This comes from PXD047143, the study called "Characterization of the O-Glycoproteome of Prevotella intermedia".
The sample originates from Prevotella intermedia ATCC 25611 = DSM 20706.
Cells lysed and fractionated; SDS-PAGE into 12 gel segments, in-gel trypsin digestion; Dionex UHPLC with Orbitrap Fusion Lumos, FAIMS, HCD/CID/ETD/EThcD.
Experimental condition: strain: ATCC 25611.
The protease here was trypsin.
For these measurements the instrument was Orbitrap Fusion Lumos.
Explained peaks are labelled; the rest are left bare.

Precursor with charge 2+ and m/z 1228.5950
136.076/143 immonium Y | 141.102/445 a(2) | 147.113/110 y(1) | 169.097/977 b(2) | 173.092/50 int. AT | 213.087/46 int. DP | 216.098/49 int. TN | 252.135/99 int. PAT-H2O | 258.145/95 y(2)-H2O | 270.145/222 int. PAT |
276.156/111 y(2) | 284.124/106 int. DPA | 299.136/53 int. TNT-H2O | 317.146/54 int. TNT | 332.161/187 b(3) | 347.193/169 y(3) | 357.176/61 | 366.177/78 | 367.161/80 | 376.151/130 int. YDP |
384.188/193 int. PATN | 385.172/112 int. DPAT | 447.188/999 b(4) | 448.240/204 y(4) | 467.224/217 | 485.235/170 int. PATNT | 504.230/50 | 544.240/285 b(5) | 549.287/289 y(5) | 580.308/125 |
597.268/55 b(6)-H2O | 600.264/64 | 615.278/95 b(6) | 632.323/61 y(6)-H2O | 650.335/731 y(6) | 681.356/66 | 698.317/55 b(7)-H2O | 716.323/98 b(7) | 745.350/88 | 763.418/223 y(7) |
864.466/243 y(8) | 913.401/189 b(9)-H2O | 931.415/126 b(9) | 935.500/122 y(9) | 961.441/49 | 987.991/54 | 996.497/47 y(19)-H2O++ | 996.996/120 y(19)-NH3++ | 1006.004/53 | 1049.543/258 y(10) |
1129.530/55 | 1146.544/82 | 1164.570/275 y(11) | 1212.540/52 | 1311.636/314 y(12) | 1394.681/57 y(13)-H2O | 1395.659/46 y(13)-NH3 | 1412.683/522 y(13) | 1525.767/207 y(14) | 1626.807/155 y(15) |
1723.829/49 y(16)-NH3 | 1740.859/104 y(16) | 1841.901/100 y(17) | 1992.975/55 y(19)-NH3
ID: [+26.0157]-AAYDPATNTLTFDNATITTTAEK (probable, 90%)
Modified residues: an acetaldehyde adduct on the N-terminus | Mass error: -0.0 ppm | Share of listed intensity explained: 89% | Bond coverage: 21 of 22 | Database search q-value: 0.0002 | Residues the ladder does not order: A1-A2